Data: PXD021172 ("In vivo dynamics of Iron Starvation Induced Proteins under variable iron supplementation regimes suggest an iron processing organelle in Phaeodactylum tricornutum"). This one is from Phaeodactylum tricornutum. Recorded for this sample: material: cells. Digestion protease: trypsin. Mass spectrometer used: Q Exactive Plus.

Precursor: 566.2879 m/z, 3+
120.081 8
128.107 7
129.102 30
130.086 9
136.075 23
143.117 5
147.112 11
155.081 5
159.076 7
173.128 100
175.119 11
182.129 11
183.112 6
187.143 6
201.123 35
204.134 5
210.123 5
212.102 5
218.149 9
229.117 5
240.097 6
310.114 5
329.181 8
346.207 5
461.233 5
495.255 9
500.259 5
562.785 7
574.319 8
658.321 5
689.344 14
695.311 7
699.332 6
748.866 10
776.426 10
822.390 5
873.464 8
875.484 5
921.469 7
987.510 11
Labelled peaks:
  147.11 y_1
  218.15 y_2
  346.21 y_3
  461.23 y_4
  574.32 y_5
  689.34 y_6
  873.46 y_8
  987.51 y_9
  562.79 y_10(2+)
  699.33 y_12(2+)
  748.87 y_13(2+)
  201.12 b_2
  129.10 y_1-H2O
  130.09 y_1-NH3
  329.18 y_3-NH3
  183.11 b_2-H2O
  173.13 a_2
  229.12 internal-ID
  310.11 internal-D(cam)H
What it could be:
1) TVVTD(cam)HNAIDLDQAK [60%]
2) TVVTDH(cam)NAIDLDQAK [15%]
Too few site-determining ions to place the modification firmly.
Precursor neutral mass: 1695.842 Da